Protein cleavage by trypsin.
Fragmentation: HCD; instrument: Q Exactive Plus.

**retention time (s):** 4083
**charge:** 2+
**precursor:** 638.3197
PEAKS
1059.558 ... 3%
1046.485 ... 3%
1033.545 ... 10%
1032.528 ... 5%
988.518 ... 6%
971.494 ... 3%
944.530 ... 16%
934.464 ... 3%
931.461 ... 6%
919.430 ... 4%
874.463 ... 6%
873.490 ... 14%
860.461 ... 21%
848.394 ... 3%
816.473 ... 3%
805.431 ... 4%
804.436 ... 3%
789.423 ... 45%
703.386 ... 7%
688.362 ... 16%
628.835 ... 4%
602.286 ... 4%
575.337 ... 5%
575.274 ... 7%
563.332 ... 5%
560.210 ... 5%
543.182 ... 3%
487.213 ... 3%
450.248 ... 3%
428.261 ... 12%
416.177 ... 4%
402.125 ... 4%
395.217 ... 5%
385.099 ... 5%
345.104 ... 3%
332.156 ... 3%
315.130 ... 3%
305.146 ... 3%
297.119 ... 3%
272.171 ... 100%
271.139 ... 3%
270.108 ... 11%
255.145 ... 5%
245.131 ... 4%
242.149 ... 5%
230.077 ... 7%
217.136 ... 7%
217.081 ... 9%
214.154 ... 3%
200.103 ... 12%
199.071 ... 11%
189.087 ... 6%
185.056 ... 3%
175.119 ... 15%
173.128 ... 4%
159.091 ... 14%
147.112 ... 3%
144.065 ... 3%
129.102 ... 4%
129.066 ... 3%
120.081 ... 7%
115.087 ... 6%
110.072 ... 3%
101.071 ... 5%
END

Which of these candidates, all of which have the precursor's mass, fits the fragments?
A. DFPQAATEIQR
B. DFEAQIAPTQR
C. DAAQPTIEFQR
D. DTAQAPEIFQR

Candidate D: DTAQAPEIFQR. In terms of matched b and y ions, the counts are 1 for A, 1 for B, 2 for C and 11 for D.

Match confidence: high
Matched peaks:
789.42: y6
860.46: y7
175.12: y1
270.11: b3-H2O
199.07: b2-H2O
217.08: b2
120.08: immonium F
189.09: a2
988.52: y8
395.22: y6^2+
101.07: immonium Q
563.33: y4
416.18: b4
450.25: y3
487.21: b5
271.14: int AQA
1059.56: y9
971.49: y8-NH3
Probable co-eluting peptide: DNDGWLTSDPR, charge 2, m/z 638.28; its peaks: b2 230.08, y2 272.17, b3 345.10, b4 402.13, y5 575.27, y6 688.36, y8 931.46, y9 1046.49